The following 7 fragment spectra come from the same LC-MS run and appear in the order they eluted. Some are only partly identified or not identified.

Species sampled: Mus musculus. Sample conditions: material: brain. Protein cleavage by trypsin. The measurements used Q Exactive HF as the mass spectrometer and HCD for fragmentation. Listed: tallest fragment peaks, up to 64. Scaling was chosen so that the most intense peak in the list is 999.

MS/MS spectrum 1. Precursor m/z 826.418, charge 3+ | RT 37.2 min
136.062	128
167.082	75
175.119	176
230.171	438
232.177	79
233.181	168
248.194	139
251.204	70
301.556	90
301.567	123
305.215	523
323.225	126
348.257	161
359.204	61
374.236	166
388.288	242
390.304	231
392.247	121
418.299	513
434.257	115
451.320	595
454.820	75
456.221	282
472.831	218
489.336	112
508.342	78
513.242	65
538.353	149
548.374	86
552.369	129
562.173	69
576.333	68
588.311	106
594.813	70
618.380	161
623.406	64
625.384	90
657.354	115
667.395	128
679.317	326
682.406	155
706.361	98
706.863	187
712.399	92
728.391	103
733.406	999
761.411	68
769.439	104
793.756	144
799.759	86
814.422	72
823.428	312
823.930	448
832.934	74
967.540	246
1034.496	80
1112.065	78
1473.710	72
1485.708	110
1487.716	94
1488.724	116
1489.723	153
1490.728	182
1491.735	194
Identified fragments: 305.215 is cleaved tag, 390.304 is a1, 418.299 is b1, 451.320 is y1, 456.221 is int(DPSR), 489.336 is b2, 513.242 is int(PSRDG), 538.353 is y2, 594.813 is b8^2, 618.380 is b3, 625.384 is y3, 682.406 is y4, 706.361 is b11-98^2, 706.863 is b11-98^2 isotope, 733.406 is b4, 769.439 is y5, 823.428 is y14-98^2, 823.930 is y14-98^2 isotope, 967.540 is y7
Best hit: (+304.21)-IAEDPSRDGPS(+79.97)PTSGSSK(+304.21) isolated at M+1
Estimated confidence: 95%

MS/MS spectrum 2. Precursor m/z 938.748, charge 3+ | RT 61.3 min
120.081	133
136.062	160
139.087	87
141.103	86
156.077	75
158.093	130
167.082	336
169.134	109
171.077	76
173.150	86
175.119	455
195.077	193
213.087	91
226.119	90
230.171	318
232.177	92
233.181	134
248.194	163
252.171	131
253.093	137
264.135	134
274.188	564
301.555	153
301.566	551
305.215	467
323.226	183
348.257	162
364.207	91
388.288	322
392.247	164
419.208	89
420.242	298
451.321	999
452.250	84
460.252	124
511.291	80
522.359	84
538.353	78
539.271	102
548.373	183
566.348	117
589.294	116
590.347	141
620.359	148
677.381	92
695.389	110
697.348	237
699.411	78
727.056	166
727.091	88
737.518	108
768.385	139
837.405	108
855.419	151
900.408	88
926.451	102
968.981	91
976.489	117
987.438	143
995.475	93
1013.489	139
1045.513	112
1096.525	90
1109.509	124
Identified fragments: 305.215 is cleaved tag, 392.247 is a1, 420.242 is b1, 451.321 is y1, 566.348 is y2, 677.381 is y3-18, 695.389 is y3, 697.348 is b3, 768.385 is b4, 837.405 is b5-18, 855.419 is b5, 926.451 is b6, 995.475 is b7-18, 1013.489 is b7, 1096.525 is b8-18
Best hit: (+304.21)-DYNASASTIS(+79.97)PPSS(+79.97)M(+15.99)EEDK(+304.21) isolated at M+1
Estimated confidence: 30%
Also possible: (+304.21)-DYNASASTIS(+79.97)PPS(+79.97)SM(+15.99)EEDK(+304.21) isolated at M+1 (25%); (+304.21)-DYNASAST(+79.97)IS(+79.97)PPSSM(+15.99)EEDK(+304.21) isolated at M+1 (25%); (+304.21)-DYNASASTISPPS(+79.97)S(+79.97)M(+15.99)EEDK(+304.21) isolated at M+1 (5%)
These differ only in where the modification sits.

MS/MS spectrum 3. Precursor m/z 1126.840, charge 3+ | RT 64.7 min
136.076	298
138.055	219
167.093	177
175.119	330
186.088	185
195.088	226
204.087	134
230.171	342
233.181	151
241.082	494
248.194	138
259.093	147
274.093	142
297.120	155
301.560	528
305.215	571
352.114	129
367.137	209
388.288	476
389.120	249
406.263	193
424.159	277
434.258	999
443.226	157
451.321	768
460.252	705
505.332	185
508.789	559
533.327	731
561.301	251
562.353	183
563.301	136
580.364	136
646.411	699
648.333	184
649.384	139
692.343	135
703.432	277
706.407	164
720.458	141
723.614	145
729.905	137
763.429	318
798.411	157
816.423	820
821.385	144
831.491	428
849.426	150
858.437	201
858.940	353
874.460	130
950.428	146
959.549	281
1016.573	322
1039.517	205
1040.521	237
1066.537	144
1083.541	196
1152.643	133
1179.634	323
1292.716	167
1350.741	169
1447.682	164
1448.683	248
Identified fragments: 136.076 is Imm-Y, 167.093 is int(GH-28), 175.119 is y1, 186.088 is int(GQ), 195.088 is int(GH), 305.215 is cleaved tag, 367.137 is int(HGGD), 406.263 is a1, 434.258 is b1, 443.226 is y4-17, 460.252 is y4, 505.332 is a2, 533.327 is b2, 561.301 is y5, 646.411 is b3, 648.333 is y6, 703.432 is b4, 798.411 is y8-18, 816.423 is y8, 831.491 is b5, 849.426 is b14-18^2, 858.437 is b14^2, 858.940 is b14^2 isotope, 959.549 is b6, 1016.573 is b7, 1083.541 is y11-98, 1179.634 is b8, 1292.716 is b9
Best hit: (+304.21)-EVLGQQGYIGHGGDPSS(+79.97)EPT(+79.97)SPASTPSTR isolated at M+2
Estimated confidence: 30%
Also possible: (+304.21)-EVLGQQGYIGHGGDPS(+79.97)SEPT(+79.97)SPASTPSTR isolated at M+2 (25%); (+304.21)-EVLGQQGYIGHGGDPSS(+79.97)EPTS(+79.97)PASTPSTR isolated at M+2 (20%); (+304.21)-EVLGQQGYIGHGGDPS(+79.97)SEPTS(+79.97)PASTPSTR isolated at M+2 (15%)
These differ only in where the modification sits.

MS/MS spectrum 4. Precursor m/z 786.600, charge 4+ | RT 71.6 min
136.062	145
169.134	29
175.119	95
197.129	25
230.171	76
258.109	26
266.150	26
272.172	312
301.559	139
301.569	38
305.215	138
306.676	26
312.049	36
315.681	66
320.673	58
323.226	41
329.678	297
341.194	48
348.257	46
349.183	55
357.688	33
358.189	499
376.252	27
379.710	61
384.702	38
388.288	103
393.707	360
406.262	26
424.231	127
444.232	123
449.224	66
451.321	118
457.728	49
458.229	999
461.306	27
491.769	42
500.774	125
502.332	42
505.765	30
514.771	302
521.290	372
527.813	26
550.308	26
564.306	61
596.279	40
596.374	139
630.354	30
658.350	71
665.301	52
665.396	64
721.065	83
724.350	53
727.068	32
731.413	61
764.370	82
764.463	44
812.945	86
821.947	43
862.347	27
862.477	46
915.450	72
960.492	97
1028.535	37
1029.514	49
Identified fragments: 169.134 is int(PV-28), 175.119 is y1, 197.129 is int(PV), 258.109 is int(GAE), 272.172 is y2, 305.215 is cleaved tag, 320.673 is b3-18^2, 329.678 is b3^2, 341.194 is y3-98, 349.183 is b4-18^2, 358.189 is b4^2, 384.702 is b5-18^2, 393.707 is b5^2, 406.262 is b1, 449.224 is b6-18^2, 458.229 is b6^2, 505.765 is b7-18^2, 514.771 is b7^2, 521.290 is b2, 564.306 is b8^2, 596.374 is int(YK(+304.21)), 630.354 is a3, 658.350 is b3, 915.450 is b6, 1028.535 is b7
Best hit: (+304.21)-TDHGAEIVYK(+304.21)S(+79.97)PVVS(+79.97)GDT(+79.97)S(+79.97)PR
Estimated confidence: 45%
Also possible: (+304.21)-TDHGAEIVY(+79.97)K(+304.21)S(+79.97)PVVS(+79.97)GDTS(+79.97)PR (15%); (+304.21)-TDHGAEIVY(+79.97)K(+304.21)S(+79.97)PVVSGDT(+79.97)S(+79.97)PR (15%); (+304.21)-TDHGAEIVY(+79.97)K(+304.21)SPVVS(+79.97)GDT(+79.97)S(+79.97)PR (10%)
These differ only in where the modification sits.

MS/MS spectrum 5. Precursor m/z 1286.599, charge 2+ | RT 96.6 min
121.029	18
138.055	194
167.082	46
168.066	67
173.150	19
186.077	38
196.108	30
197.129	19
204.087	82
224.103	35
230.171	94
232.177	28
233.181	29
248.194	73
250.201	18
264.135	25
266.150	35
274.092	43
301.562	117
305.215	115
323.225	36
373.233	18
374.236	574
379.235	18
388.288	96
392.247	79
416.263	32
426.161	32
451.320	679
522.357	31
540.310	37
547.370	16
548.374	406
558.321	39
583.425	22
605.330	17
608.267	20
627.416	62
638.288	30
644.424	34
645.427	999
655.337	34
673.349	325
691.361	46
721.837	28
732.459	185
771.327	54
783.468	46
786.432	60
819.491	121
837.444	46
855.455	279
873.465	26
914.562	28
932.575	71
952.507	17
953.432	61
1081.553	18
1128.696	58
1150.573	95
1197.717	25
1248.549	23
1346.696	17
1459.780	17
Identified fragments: 197.129 is int(PV), 305.215 is cleaved tag, 451.320 is y1, 548.374 is y2, 558.321 is b3-98, 627.416 is y3-18, 638.288 is b3-18, 645.427 is y3, 673.349 is b4-98, 732.459 is y4, 771.327 is b4, 786.432 is b5-98, 819.491 is y5, 914.562 is y6-18, 932.575 is y6, 953.432 is b6-98, 1128.696 is y8, 1197.717 is y9-98
Best hit: (+304.21)-S(+79.97)PSDLS(+79.97)PES(+79.97)PVLSSPPK(+304.21)
Estimated confidence: 70%
Also possible: (+304.21)-SPS(+79.97)DLS(+79.97)PES(+79.97)PVLSSPPK(+304.21) (25%)
These differ only in where the modification sits.

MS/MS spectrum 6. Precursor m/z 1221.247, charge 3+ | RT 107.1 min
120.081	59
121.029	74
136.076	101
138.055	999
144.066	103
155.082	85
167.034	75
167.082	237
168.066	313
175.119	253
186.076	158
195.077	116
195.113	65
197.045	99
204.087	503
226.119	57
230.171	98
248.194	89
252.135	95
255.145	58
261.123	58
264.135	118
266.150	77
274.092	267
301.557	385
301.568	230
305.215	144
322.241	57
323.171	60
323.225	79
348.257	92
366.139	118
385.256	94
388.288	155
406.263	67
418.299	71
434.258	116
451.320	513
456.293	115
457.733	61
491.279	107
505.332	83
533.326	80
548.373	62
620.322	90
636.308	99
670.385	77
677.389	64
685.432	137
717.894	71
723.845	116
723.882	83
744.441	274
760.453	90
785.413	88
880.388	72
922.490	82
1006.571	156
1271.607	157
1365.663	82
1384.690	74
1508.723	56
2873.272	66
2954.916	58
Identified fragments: 305.215 is cleaved tag, 406.263 is a1, 434.258 is b1, 451.320 is y1, 457.733 is b5^2, 505.332 is a2, 533.326 is b2, 636.308 is b8^2, 670.385 is b3, 685.432 is y3, 785.413 is b4, 1271.607 is b8, 1384.690 is b9
Best hit: (+304.21)-EVHDELEDLPS(+79.97)PPPPLS(+79.97)PPPTTS(+79.97)PHK(+304.21)
Estimated confidence: 20%
Also possible: (+304.21)-EVHDELEDLPS(+79.97)PPPPLSPPPTT(+79.97)S(+79.97)PHK(+304.21) (15%); (+304.21)-EVHDELEDLPS(+79.97)PPPPLSPPPT(+79.97)TS(+79.97)PHK(+304.21) (15%); (+304.21)-EVHDELEDLPSPPPPLS(+79.97)PPPTT(+79.97)S(+79.97)PHK(+304.21) (10%)
These differ only in where the modification sits.

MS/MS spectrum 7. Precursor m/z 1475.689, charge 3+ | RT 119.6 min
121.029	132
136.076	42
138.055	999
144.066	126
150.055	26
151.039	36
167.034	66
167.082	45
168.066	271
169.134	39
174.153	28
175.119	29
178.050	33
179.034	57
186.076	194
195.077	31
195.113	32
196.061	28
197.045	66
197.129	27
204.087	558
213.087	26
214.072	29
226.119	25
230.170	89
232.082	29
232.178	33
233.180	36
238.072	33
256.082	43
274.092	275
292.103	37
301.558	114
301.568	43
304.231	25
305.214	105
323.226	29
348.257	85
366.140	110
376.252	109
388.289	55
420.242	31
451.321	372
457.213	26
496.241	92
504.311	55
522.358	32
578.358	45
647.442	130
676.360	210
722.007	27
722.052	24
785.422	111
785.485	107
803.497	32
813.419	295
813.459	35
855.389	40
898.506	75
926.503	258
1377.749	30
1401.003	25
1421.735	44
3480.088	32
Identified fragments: 136.076 is Imm-Y, 305.214 is cleaved tag, 348.257 is a1, 376.252 is b1, 451.321 is y1, 496.241 is int(PPVSD), 504.311 is b2, 647.442 is y3, 676.360 is b4, 785.422 is a5, 803.497 is y5-98, 813.419 is b5, 898.506 is a6, 926.503 is b6, 1421.735 is b11
Best hit: (+304.21)-AQGDHLPPVSDPFDNNNQIAYVDQSDS(+79.97)VDSS(+79.97)PVK(+304.21) isolated at M+1
Estimated confidence: 30%
Also possible: (+304.21)-AQGDHLPPVSDPFDNNNQIAYVDQS(+79.97)DSVDSS(+79.97)PVK(+304.21) isolated at M+1 (25%); (+304.21)-AQGDHLPPVSDPFDNNNQIAY(+79.97)VDQSDSVDSS(+79.97)PVK(+304.21) isolated at M+1 (10%); (+304.21)-AQGDHLPPVSDPFDNNNQIAYVDQSDS(+79.97)VDS(+79.97)SPVK(+304.21) isolated at M+1 (5%)
These differ only in where the modification sits.